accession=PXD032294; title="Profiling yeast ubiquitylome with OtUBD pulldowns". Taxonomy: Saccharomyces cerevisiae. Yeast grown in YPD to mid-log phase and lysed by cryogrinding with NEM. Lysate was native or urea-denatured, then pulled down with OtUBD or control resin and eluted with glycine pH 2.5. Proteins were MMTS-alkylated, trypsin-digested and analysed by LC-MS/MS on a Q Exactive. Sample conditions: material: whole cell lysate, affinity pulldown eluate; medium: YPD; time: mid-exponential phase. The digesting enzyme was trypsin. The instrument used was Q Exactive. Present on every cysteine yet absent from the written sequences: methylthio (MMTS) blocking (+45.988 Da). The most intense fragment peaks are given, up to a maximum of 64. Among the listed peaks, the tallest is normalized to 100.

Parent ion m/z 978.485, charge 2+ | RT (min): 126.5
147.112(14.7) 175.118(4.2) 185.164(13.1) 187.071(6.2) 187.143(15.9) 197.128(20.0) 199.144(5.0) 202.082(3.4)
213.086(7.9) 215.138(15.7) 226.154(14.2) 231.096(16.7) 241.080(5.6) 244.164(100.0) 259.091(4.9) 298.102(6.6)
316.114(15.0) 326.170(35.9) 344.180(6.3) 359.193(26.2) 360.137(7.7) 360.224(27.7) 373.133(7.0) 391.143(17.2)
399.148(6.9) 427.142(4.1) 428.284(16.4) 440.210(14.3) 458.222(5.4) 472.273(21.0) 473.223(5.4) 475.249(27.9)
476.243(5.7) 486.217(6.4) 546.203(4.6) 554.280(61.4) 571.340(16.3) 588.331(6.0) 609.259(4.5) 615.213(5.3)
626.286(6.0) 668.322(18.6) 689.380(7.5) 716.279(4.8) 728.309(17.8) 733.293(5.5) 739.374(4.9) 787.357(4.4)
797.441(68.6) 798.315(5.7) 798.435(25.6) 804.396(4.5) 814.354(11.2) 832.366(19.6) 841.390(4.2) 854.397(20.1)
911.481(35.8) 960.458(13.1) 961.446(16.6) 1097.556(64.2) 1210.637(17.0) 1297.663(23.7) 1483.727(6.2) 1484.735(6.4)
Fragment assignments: 147.112: y1 | 187.071: internal EG | 187.143: a2 | 197.128: b2-H2O | 213.086: internal DP | 215.138: b2 | 226.154: y2-H2O | 231.096: internal TE | 241.080: internal EE-H2O | 244.164: y2 | 259.091: internal EE | 298.102: internal EEG-H2O | 316.114: internal EEG | 326.170: b3-H2O | 344.180: b3 | 359.193: y3 | 360.137: internal TEE | 440.210: internal NPEV | 472.273: y4 | 473.223: b4 | 554.280: internal PEVID | 571.340: y5 | 728.309: b7-H2O | 797.441: y7 | 841.390: b8-H2O | 911.481: y8 | 1097.556: y9 | 1210.637: y10 | 1297.663: y11 | 1483.727: y13 | 1484.735: y13 iso1
Likeliest peptide: ITEEGESIWNPEVIDPK [very strong, 99%]
Modifications: none
Monoisotopic mass: 1954.9524 Da
Explained intensity: 67%
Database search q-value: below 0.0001
From protein: 2-acyl-1-lysophosphatidylinositol acyltransferase (CST26, P38226)
Observed mass: 1954.955 Da